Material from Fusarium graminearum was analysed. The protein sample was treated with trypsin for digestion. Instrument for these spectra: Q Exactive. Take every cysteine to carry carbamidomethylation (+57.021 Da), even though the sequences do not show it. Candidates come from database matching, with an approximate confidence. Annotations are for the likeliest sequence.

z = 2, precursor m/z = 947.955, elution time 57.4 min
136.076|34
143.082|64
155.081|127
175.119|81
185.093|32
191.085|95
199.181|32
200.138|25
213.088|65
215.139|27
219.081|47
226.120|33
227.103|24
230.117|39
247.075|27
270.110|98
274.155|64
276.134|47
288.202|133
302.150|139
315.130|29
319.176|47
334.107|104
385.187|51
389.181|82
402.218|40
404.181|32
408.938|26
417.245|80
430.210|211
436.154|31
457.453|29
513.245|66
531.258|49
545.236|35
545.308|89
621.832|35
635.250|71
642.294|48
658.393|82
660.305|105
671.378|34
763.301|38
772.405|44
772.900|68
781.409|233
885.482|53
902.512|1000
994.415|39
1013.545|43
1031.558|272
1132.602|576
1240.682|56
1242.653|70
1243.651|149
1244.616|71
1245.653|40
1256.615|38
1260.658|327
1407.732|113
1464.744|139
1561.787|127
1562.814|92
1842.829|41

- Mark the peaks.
  175.119 -> y1, 288.202 -> y2, 417.245 -> y3, 545.308 -> y4, 658.393 -> y5, 902.512 -> y7, 1031.558 -> y8, 1132.602 -> y9, 1260.658 -> y10, 1407.732 -> y11, 1464.744 -> y12, 1561.787 -> y13, 781.409 -> y13²⁺, 219.081 -> b2, 334.107 -> b3, 635.250 -> b6, 763.301 -> b7, 885.482 -> y7-NH3, 1013.545 -> y8-H2O, 1242.653 -> y10-H2O, 1243.651 -> y10-NH3, 621.832 -> y10-H2O²⁺, 772.405 -> y13-H2O²⁺, 772.900 -> y13-NH3²⁺, 191.085 -> a2, 155.081 -> int(PG), 185.093 -> int(DP-CO), 213.088 -> int(DP), 227.103 -> int(EP), 247.075 -> int(MD), 270.110 -> int(DPG), 276.134 -> int(FQ), 302.150 -> int(PGF), 430.210 -> int(PGFQ), 531.258 -> int(PGFQT), 660.305 -> int(PGFQTE)

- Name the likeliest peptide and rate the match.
  SMDPGFQTEPFLQELR (confidence 0.99)

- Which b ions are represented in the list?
  b2, b3, b6 and b7.